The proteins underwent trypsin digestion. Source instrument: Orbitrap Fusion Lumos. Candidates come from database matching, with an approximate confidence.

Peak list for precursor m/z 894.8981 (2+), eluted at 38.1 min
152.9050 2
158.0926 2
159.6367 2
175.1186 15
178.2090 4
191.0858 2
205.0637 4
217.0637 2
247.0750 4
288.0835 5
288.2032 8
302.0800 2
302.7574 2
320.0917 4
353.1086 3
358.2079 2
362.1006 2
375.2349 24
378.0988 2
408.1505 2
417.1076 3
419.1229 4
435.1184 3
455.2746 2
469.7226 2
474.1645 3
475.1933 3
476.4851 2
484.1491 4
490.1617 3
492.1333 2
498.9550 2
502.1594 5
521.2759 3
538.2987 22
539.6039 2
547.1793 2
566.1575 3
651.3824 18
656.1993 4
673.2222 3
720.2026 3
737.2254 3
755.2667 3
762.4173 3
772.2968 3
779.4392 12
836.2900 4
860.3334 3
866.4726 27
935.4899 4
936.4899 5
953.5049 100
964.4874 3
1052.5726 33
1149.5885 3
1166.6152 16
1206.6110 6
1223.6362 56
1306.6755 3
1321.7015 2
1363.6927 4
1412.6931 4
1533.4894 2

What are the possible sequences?
MDDGM(ox)GNVSSQLYSLR
Chance of being right: 98%

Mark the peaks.
y1 +R = 175.1186 | y2 +L = 288.2032 | y3 +S = 375.2349 | y4 +Y = 538.2987 | y5 +L = 651.3824 | y6 +Q = 779.4392 | y7 +S = 866.4726 | y8 +S = 953.5049 | y9 +V = 1052.5726 | y10 +N = 1166.6152 | y11 +G = 1223.6362 | b2 +MD = 247.0750 | b3 +D = 362.1006 | b4 +G = 419.1229 | b5 +M(ox) = 566.1575 | b7 +GN = 737.2254 | b8 +V = 836.2900 | y1-NH3 = 158.0926 | y3-NH3 = 358.2079 | y4-NH3 = 521.2759 | y6-NH3 = 762.4173 | y8-H2O = 935.4899 | y10-NH3 = 1149.5885 | y11-NH3 = 1206.6110 | y12-CH4SO = 1306.6755 | y13-CH4SO = 1363.6927 | b5-CH4SO = 502.1594 | b7-CH4SO = 673.2222 | b7-NH3 = 720.2026 | b8-CH4SO = 772.2968 | int GM(ox) = 205.0637 | int DDG = 288.0835 | int DGM(ox) = 320.0917 | int DDGM(ox) = 435.1184

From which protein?
Uncharacterized protein (Fjoh_0609, A5FMC3), residues 104 to 119.

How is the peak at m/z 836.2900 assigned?
m/z 836.2900 is assigned as b8, that is, the first 8 residues (MDDGMGNV), charge 1+.